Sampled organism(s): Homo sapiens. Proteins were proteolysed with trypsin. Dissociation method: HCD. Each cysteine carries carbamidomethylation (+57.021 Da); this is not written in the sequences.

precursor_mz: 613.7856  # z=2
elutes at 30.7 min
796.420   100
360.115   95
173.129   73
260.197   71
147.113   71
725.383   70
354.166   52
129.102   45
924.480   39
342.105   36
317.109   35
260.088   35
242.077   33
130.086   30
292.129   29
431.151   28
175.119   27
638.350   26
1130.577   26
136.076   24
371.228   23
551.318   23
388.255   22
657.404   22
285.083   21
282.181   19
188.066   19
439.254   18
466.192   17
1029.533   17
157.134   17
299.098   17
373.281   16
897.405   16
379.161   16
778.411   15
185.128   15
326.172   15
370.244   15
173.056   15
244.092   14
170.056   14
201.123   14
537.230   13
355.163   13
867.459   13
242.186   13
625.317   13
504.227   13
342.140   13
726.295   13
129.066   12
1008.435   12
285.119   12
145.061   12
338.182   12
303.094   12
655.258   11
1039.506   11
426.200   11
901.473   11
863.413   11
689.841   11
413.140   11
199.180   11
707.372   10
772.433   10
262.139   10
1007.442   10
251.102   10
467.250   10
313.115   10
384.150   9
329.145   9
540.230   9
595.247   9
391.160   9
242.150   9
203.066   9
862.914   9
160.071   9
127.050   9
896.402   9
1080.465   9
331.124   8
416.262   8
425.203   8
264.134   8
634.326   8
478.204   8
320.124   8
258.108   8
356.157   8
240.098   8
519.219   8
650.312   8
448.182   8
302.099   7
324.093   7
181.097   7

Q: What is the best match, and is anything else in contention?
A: [+43.0058]-GSDGAASSYQLK (99%)

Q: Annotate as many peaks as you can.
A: y1 (147.113), y2 (260.197), y3 (388.255), y4 (551.318), y5 (638.350), y6 (725.383), y7 (796.420), y8 (867.459), y9 (924.480), y10 (1039.506), b2 (188.066), b3 (303.094), b4 (360.115), b5 (431.151), b11 (1080.465), y1-H2O (129.102), y1-NH3 (130.086), y2-H2O (242.186), y3-H2O (370.244), y3-NH3 (371.228), y6-H2O (707.372), y7-H2O (778.411), b2-H2O (170.056), b3-H2O (285.083), b4-H2O (342.105), b5-H2O (413.140), a2 (160.071), GA internal (129.066), DG-CO internal (145.061), DG internal (173.056), SD internal (203.066), SDG-H2O internal (242.077), QL internal (242.150), DGA internal (244.092), SY internal (251.102), SDG internal (260.088), YQ-CO internal (264.134), YQ internal (292.129), SDGA internal (331.124), SYQ internal (379.161), SSYQ internal (466.192), imm. Y (136.076)

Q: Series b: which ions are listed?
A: b2, b3, b4, b5 and b11.